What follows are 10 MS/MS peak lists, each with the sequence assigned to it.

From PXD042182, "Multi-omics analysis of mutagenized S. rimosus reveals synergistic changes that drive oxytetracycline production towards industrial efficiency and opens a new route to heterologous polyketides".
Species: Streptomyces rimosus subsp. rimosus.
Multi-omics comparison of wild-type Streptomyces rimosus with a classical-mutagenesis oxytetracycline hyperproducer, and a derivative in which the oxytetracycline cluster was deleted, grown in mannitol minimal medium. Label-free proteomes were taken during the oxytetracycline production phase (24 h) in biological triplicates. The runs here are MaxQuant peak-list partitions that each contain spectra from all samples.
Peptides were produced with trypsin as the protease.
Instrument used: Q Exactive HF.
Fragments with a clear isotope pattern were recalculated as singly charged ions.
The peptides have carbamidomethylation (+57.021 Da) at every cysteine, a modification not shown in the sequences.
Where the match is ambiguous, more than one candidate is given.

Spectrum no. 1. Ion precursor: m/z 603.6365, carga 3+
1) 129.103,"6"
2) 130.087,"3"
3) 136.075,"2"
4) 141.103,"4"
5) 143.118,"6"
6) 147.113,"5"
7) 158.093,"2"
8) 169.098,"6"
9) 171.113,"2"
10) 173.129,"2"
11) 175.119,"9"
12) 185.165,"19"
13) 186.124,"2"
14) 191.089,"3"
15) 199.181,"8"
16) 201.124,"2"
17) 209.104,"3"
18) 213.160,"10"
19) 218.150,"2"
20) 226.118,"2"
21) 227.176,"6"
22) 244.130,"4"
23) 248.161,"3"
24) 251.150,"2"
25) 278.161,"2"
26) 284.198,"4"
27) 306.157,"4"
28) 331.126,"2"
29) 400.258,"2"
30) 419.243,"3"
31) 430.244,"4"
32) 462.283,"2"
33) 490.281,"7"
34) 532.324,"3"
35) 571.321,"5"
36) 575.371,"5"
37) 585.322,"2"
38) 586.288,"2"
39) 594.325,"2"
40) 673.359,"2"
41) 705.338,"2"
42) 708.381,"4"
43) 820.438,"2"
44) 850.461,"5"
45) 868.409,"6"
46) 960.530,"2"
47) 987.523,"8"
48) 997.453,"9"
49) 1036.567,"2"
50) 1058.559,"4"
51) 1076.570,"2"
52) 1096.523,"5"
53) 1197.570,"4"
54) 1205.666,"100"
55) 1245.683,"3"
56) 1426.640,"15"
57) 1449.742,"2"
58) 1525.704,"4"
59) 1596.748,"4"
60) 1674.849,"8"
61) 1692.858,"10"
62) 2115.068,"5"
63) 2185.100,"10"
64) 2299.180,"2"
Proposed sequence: VIAVGGDTVECHGNGPVK
Confidence: high, 99%
Other candidates: none in contention
Modifications: only the fixed ones
Chemical formula: C76H125N23O26S
Precursor mass error: -0.6 ppm
Cleavages seen: 11 of 17
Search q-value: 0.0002
Peak annotations: {"y1": 147.113, "y4": 400.258, "y6": 571.321, "y7": 708.381, "y8": 868.409, "y9": 997.453, "y10": 1096.523, "y11": 1197.570, "y14": 1426.640, "y15": 1525.704, "y16": 1596.748, "b2": 213.160, "b3": 284.198, "y1-H2O": 129.103, "y1-NH3": 130.087, "b7-H2O": 594.325, "a2": 185.165, "internal-GGDT": 331.126}

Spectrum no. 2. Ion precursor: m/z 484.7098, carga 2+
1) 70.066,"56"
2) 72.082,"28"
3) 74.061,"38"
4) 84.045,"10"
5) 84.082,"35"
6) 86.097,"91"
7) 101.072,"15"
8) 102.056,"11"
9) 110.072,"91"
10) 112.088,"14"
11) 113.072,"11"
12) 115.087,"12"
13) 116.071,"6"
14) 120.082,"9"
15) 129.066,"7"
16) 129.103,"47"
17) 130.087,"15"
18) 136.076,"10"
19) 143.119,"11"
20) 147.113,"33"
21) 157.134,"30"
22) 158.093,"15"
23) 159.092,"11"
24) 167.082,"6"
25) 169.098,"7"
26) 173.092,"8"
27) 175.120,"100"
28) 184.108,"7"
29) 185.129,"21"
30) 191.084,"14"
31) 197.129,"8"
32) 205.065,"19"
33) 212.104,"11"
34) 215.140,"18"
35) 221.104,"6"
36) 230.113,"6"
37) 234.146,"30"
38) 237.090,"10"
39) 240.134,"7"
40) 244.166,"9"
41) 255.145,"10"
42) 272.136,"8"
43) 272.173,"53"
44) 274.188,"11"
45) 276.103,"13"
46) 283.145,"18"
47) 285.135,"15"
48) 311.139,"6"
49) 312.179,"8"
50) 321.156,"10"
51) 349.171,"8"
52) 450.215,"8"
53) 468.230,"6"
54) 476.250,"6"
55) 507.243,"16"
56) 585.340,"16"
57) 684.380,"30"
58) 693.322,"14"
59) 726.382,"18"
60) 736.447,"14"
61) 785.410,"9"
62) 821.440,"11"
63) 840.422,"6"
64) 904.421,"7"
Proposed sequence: M[Oxidation]GAWSADSK
Confidence: fairly high, 90%
Other candidates: none in contention
Modifications: oxidation on M1
Chemical formula: C40H61N11O15S
Precursor mass error: -1.9 ppm
Cleavages seen: 6 of 8
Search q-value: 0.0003
Peak annotations: {"y1": 147.113, "y2": 234.146, "y3": 349.171, "y5": 507.243, "y6": 693.322, "b2": 205.065, "b3": 276.103, "y1-H2O": 129.103, "y1-NH3": 130.087, "b3-CH4SO": 212.104, "Imm-K-NH3": 84.082, "Imm-W": 159.092}

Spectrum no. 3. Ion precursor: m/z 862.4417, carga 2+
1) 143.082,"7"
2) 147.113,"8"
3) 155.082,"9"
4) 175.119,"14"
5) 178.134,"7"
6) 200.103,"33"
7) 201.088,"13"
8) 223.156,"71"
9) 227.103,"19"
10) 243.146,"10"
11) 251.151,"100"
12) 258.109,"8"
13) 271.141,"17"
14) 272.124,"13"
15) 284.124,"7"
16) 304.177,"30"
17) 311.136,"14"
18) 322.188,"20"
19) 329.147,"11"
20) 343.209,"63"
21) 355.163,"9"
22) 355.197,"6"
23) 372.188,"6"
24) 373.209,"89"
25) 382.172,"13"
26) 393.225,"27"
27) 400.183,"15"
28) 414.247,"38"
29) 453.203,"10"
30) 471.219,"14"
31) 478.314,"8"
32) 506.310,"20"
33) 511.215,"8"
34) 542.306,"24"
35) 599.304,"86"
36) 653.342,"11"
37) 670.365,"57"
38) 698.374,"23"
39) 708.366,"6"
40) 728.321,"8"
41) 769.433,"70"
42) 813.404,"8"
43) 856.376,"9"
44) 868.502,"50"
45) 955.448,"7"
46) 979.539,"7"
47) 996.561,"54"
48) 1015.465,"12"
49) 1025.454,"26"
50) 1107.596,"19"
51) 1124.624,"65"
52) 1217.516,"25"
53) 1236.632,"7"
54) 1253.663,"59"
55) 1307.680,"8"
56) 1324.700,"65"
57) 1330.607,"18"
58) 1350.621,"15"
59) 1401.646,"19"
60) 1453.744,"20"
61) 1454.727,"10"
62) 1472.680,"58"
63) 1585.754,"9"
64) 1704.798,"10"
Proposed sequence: GAAAEAEQQVVQQAPAR
Confidence: high, 99%
Other candidates: none in contention
Modifications: none
Chemical formula: C71H118N24O26
Precursor mass error: +2.3 ppm
Cleavages seen: 13 of 16
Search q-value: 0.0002
Peak annotations: {"y1": 175.119, "y3": 343.209, "y4": 414.247, "y5": 542.306, "y6": 670.365, "y7": 769.433, "y8": 868.502, "y9": 996.561, "y10": 1124.624, "y11": 1253.663, "y12": 1324.700, "y13": 1453.744, "b3": 200.103, "b4": 271.141, "b5": 400.183, "b6": 471.219, "b8": 728.321, "b9": 856.376, "b10": 955.448, "y6-NH3": 653.342, "y9-NH3": 979.539, "y10-NH3": 1107.596, "y11-NH3": 1236.632, "y12-NH3": 1307.680, "b5-H2O": 382.172, "a4": 243.146, "a5": 372.188, "internal-AA": 143.082, "internal-AE": 201.088, "internal-EQ": 258.109, "internal-AAE": 272.124, "internal-AEQ-H2O": 311.136, "internal-AEQ": 329.147}

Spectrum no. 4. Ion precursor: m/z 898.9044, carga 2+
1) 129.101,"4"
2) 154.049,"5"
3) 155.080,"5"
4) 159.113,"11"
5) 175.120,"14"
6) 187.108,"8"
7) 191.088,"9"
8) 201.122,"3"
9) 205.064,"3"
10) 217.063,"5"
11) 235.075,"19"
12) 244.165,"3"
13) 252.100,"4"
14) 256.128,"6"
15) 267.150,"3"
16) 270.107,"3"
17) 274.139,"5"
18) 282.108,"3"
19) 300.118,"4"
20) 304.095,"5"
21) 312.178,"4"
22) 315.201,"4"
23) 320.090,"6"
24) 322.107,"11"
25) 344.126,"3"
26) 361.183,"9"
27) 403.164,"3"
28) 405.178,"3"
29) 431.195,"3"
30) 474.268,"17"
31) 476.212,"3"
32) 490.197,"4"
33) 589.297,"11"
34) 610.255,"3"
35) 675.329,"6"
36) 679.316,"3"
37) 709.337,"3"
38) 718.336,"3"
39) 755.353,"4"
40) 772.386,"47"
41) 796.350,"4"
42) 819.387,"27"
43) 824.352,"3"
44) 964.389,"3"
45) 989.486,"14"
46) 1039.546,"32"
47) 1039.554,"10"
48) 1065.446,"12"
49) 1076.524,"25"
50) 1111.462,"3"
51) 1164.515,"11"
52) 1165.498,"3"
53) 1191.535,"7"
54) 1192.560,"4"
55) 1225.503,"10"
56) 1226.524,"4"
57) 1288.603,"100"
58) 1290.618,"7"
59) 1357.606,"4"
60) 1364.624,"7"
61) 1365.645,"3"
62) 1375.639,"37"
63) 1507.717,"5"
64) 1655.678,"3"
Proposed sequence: SVSM[Oxidation]SPDSGITEDLGER as its M+1 isotope
Confidence: fairly high, 90%
Other candidates: none in contention
Modifications: oxidation on M4
Chemical formula: C71H118N20O32S
Cleavages seen: 13 of 16
Peak annotations: {"y1": 175.120, "y3": 361.183, "y4": 474.268, "y5": 589.297, "y6": 718.336, "y7": 819.387, "y9": 989.486, "y10": 1076.524, "y11": 1191.535, "y12": 1288.603, "y13": 1375.639, "b2": 187.108, "b3": 274.139, "y13-H2O": 1357.606, "y13-H2O^2": 679.316, "y15-H2O^2": 796.350, "b3-H2O": 256.128, "b4-H2O": 403.164, "b5-H2O": 490.197, "a2": 159.113, "internal-SM[Oxidation]-H2O": 217.063, "internal-SM[Oxidation]": 235.075, "internal-SPD-H2O": 282.108, "internal-SPD": 300.118, "internal-SM[Oxidation]S-H2O": 304.095, "internal-SM[Oxidation]S": 322.107}

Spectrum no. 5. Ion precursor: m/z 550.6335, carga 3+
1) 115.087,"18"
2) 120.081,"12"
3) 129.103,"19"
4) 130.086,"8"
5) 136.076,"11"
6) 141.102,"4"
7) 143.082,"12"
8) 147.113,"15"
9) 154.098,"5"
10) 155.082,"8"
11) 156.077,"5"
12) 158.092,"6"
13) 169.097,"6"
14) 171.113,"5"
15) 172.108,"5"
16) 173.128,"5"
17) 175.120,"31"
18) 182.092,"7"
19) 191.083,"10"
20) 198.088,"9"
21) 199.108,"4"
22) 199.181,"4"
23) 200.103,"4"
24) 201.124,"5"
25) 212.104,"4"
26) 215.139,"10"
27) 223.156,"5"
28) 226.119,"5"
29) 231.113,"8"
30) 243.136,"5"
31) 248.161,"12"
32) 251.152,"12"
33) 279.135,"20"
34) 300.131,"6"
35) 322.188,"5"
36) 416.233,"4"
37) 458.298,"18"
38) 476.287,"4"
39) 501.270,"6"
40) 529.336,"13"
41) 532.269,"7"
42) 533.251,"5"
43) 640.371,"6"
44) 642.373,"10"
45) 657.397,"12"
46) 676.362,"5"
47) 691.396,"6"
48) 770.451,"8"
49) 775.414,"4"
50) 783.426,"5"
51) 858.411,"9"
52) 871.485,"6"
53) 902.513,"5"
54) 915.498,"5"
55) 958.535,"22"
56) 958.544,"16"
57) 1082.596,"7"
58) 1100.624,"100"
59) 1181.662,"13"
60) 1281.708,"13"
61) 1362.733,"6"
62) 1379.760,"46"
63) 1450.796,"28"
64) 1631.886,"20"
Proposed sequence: QAAPTGPRPQPGFGLR
Confidence: fairly high, 90%
Other candidates: none in contention
Modifications: none
Chemical formula: C73H116N24O20
Precursor mass error: -0.7 ppm
Cleavages seen: 5 of 15
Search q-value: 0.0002
Peak annotations: {"y1": 175.120, "y8": 871.485, "y11": 1181.662, "y13": 1379.760, "y14": 1450.796, "b2": 200.103, "y1-NH3": 158.092, "y13-NH3": 1362.733, "b2-H2O": 182.092, "a2": 172.108, "Imm-F": 120.081}

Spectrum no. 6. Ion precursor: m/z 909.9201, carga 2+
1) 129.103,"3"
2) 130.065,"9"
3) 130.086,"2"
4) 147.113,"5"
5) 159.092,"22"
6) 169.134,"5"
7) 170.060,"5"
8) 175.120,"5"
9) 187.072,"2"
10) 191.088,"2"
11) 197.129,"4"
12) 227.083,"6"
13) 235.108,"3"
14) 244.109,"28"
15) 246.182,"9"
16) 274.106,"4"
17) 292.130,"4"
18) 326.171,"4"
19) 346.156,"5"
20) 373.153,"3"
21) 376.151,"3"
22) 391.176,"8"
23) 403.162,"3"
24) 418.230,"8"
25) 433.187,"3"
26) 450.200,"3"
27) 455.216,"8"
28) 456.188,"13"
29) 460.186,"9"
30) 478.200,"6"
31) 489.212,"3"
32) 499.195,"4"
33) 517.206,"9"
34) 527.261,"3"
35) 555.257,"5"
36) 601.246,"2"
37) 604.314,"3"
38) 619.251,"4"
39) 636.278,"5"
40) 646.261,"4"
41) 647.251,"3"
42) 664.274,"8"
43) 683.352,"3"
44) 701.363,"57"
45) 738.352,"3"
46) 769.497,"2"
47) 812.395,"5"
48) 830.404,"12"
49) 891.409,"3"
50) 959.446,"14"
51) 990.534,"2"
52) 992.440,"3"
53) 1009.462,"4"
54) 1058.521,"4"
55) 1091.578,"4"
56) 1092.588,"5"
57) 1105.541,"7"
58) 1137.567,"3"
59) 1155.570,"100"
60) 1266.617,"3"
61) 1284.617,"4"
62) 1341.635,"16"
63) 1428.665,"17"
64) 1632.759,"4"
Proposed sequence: WGFSGEPVEEPWGDVK
Confidence: high, 99%
Other candidates: none in contention
Modifications: none
Chemical formula: C85H115N19O26
Precursor mass error: -0.2 ppm
Cleavages seen: 14 of 15
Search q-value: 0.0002
Peak annotations: {"y1": 147.113, "y2": 246.182, "y4": 418.230, "y5": 604.314, "y6": 701.363, "y7": 830.404, "y8": 959.446, "y9": 1058.521, "y10": 1155.570, "y11": 1284.617, "y12": 1341.635, "y13": 1428.665, "y15": 1632.759, "b2": 244.109, "b3": 391.176, "b6": 664.274, "y1-H2O": 129.103, "y1-NH3": 130.086, "y6-H2O": 683.352, "y7-H2O": 812.395, "y10-H2O": 1137.567, "b6-H2O": 646.261, "a6": 636.278, "internal-PV-CO": 169.134, "internal-GE": 187.072, "internal-PV": 197.129, "internal-FS": 235.108, "internal-SGE": 274.106, "internal-GFS": 292.130, "internal-EPV": 326.171, "internal-EPVE": 455.216, "internal-PWGD": 456.188, "internal-PWGDV": 555.257, "internal-PVEEPW": 738.352, "Imm-W": 159.092}

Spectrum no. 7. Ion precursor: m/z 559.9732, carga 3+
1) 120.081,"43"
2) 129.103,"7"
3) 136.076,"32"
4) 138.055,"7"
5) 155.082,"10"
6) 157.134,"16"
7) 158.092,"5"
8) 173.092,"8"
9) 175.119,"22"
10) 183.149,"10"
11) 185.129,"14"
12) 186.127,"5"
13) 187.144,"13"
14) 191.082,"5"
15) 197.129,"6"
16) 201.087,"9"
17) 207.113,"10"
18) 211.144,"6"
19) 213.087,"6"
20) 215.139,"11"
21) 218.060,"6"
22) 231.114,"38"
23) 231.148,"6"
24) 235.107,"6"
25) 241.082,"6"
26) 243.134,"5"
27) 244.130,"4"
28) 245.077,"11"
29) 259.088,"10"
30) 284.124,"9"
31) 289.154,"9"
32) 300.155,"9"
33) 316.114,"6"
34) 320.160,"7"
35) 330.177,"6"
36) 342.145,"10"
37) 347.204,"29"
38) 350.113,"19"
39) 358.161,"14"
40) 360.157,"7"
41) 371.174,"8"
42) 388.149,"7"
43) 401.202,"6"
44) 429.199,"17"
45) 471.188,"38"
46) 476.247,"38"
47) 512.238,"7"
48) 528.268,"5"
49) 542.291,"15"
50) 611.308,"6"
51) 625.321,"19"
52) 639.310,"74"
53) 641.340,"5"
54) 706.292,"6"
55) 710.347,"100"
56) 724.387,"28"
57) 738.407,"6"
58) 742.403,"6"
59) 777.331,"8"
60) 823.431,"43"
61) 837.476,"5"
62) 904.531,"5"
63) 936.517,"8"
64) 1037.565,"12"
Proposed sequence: LADELVTLLAYEATR
Confidence: high, 99%
Other candidates: none in contention
Modifications: none
Chemical formula: C75H124N18O25
Precursor mass error: -0.4 ppm
Cleavages seen: 11 of 14
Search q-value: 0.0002
Peak annotations: {"y1": 175.119, "y3": 347.204, "y4": 476.247, "y5": 639.310, "y5^2": 320.160, "y6": 710.347, "y7": 823.431, "y8": 936.517, "y9": 1037.565, "b2": 185.129, "b3": 300.155, "b4": 429.199, "b7": 742.403, "y1-NH3": 158.092, "y3-NH3": 330.177, "b7-H2O": 724.387, "b8-H2O": 837.476, "a2": 157.134, "a4": 401.202, "internal-AT-H2O": 155.082, "internal-AT": 173.092, "internal-TL-CO": 187.144, "internal-TL-H2O": 197.129, "internal-EA": 201.087, "internal-AY-CO": 207.113, "internal-TL": 215.139, "internal-AY": 235.107, "internal-EL": 243.134, "internal-DE": 245.077, "internal-ADE": 316.114, "internal-DEL": 358.161, "Imm-Y": 136.076}

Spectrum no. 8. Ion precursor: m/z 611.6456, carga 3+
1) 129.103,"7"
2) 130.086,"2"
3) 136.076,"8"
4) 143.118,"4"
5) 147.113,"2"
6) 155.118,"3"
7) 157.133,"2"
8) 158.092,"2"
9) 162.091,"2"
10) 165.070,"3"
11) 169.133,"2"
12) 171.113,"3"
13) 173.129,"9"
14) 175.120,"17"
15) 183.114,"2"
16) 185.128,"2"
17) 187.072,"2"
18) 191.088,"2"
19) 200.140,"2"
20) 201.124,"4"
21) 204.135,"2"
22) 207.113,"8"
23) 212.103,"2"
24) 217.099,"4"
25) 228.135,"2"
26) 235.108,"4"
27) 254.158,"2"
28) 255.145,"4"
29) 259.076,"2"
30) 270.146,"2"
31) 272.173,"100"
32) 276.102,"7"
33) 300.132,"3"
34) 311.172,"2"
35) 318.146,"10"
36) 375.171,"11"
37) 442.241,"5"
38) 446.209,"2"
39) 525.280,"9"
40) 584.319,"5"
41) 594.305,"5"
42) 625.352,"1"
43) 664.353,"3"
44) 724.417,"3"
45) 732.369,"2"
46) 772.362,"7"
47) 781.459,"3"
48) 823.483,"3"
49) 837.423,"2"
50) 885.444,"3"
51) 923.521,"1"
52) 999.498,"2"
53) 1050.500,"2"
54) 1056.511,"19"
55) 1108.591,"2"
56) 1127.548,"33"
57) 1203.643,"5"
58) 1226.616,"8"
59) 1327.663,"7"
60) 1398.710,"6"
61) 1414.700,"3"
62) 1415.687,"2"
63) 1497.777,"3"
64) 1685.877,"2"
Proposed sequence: FSTVAGNLGSADAVRDPR
Confidence: fairly high, 90%
Other candidates: none in contention
Modifications: none
Chemical formula: C77H125N25O27
Precursor mass error: -1.5 ppm
Cleavages seen: 7 of 17
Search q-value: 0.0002
Peak annotations: {"y1": 175.120, "y2": 272.173, "y13": 1327.663, "y14": 1398.710, "y15": 1497.777, "y17": 1685.877, "b2": 235.108, "y1-NH3": 158.092, "y2-NH3": 255.145, "y4-H2O": 525.280, "y5-NH3": 625.352, "b2-H2O": 217.099, "b3-H2O": 318.146, "a2": 207.113, "internal-VA-CO": 143.118, "internal-VA": 171.113, "internal-TV-CO": 173.129, "internal-TV-H2O": 183.114, "internal-AD": 187.072, "internal-NL-CO": 200.140, "internal-TV": 201.124, "internal-NL": 228.135, "internal-DAVR": 442.241}

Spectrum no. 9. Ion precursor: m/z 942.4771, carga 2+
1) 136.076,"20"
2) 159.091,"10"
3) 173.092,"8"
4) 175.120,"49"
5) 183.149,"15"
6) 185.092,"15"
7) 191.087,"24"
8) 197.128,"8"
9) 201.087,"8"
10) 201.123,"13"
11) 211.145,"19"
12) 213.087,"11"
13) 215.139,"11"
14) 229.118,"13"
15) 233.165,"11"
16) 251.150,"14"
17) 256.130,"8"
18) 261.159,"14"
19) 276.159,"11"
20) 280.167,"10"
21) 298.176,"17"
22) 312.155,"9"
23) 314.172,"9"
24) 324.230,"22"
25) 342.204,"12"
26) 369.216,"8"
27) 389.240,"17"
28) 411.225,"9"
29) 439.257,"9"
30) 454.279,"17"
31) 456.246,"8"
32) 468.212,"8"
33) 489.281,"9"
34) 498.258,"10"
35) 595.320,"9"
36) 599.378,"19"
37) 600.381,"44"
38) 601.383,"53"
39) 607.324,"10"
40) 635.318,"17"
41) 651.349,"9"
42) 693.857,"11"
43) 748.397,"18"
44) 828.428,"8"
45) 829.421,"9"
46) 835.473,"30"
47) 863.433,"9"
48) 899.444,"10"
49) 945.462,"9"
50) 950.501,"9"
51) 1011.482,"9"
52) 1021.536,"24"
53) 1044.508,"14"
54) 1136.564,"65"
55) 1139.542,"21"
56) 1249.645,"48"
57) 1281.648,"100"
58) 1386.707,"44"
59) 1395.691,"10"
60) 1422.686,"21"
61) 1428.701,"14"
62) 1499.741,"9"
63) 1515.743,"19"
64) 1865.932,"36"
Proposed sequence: PSLAEHLDADAIFEVTR
Confidence: fairly high, 90%
Other candidates: none in contention
Modifications: none
Chemical formula: C83H130N22O28
Precursor mass error: -1.5 ppm
Cleavages seen: 11 of 16
Peak annotations: {"y1": 175.120, "y5": 651.349, "y7": 835.473, "y8": 950.501, "y9": 1021.536, "y10": 1136.564, "y11": 1249.645, "y12": 1386.707, "y12^2": 693.857, "y13": 1515.743, "b2": 185.092, "b3": 298.176, "b4": 369.216, "b5": 498.258, "b6": 635.318, "b7": 748.397, "b8": 863.433, "b3-H2O": 280.167, "a6": 607.324, "internal-LAE": 314.172}

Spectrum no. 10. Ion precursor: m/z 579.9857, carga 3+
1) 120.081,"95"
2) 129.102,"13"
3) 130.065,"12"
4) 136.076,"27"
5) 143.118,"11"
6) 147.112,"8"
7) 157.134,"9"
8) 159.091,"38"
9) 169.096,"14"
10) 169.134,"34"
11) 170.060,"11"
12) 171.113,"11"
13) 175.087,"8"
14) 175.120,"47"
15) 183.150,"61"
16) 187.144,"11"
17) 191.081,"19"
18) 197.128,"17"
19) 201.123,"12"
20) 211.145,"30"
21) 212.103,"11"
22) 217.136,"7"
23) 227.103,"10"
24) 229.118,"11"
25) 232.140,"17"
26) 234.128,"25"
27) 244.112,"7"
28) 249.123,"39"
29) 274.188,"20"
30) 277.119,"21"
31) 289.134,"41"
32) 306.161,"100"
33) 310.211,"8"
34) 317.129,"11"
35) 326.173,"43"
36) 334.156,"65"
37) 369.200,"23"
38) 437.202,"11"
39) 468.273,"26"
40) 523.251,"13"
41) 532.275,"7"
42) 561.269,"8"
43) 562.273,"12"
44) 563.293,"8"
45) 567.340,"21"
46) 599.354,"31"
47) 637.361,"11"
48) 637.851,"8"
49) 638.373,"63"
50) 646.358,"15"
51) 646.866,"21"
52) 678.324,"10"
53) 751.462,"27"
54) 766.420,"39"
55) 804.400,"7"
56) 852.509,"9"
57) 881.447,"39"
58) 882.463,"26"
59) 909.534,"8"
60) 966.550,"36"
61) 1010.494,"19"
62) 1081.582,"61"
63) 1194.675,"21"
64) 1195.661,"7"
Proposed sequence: WFLPLDGGTIAVVHGR
Confidence: high, 99%
Other candidates: none in contention
Modifications: none
Chemical formula: C82H124N22O20
Precursor mass error: -0.5 ppm
Cleavages seen: 14 of 15
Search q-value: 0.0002
Peak annotations: {"y1": 175.120, "y2": 232.140, "y3": 369.200, "y4": 468.273, "y5": 567.340, "y6": 638.373, "y7": 751.462, "y8": 852.509, "y9": 909.534, "y10": 966.550, "y11": 1081.582, "y12": 1194.675, "y13^2": 646.358, "b2": 334.156, "y13-H2O^2": 637.361, "y13-NH3^2": 637.851, "a2": 306.161, "internal-AV-CO": 143.118, "internal-AV": 171.113, "internal-LP-CO": 183.150, "internal-LD-CO": 201.123, "internal-LP": 211.145, "internal-LD": 229.118, "internal-PLD": 326.173, "Imm-F": 120.081, "Imm-W": 159.091, "y13^2+i": 646.866}